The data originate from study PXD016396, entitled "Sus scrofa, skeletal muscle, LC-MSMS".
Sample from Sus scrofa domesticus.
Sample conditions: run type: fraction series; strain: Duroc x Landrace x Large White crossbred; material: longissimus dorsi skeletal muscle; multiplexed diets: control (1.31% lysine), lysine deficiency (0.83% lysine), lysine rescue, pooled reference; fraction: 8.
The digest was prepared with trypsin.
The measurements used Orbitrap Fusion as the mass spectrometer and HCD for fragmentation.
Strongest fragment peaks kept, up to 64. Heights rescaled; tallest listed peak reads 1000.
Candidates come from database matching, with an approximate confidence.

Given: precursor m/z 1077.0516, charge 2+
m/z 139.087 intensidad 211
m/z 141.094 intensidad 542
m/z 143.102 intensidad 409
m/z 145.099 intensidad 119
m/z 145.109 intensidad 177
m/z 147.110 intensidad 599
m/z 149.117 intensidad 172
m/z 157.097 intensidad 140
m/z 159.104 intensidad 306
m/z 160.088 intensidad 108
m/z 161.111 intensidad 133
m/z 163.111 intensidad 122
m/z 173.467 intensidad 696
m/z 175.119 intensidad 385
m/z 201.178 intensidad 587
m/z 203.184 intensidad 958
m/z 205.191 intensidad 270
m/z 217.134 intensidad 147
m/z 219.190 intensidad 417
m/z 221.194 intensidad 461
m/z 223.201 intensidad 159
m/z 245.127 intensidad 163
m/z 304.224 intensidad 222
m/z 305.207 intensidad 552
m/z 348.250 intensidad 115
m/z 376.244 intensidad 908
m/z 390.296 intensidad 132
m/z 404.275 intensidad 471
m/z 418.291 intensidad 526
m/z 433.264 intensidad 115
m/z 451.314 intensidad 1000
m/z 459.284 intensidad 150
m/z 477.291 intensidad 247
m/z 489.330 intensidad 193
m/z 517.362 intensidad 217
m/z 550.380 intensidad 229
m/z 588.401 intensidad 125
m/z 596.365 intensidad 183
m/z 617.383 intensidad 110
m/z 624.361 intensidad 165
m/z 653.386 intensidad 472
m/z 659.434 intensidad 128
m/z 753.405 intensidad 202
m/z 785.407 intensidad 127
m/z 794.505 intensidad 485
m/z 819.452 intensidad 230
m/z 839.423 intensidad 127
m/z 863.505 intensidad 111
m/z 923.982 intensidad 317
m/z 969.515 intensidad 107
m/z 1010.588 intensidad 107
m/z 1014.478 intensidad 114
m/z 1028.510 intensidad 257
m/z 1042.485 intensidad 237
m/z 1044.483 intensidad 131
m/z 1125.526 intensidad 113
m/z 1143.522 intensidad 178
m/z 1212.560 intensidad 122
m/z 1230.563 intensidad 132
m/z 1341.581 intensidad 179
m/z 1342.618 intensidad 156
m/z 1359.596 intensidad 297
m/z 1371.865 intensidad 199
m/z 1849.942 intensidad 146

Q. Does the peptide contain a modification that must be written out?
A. Modified: yes (an iTRAQ 8-plex tag on the N-terminus, carbamidomethylation on C5 and an iTRAQ 8-plex tag on K13).

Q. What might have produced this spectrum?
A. (+304.21)-ATFEC(+57.02)ETSEPFVK(+304.21)
Probability correct: 0.99
Lower-ranked matches: nothing close

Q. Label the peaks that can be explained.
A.
a1 348.250
b1 376.244
y1 451.314
b2-H2O 459.284
b2 477.291
y2 550.380
a3 596.365
b3 624.361
b4 753.405
y4 794.505
y6 1010.588
a6 1014.478
b6 1042.485
b7-H2O 1125.526
b7 1143.522
b8-H2O 1212.560
b8 1230.563
b9-H2O 1341.581
b9 1359.596

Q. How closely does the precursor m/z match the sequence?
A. The deviation from the calculated m/z of 1077.0559 is -4.0 ppm.

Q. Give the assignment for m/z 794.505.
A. You are looking at y4 at m/z 794.505, which corresponds to the last 4 residues (PFVK), charge 1+.

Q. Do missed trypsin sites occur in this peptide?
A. Zero missed sites.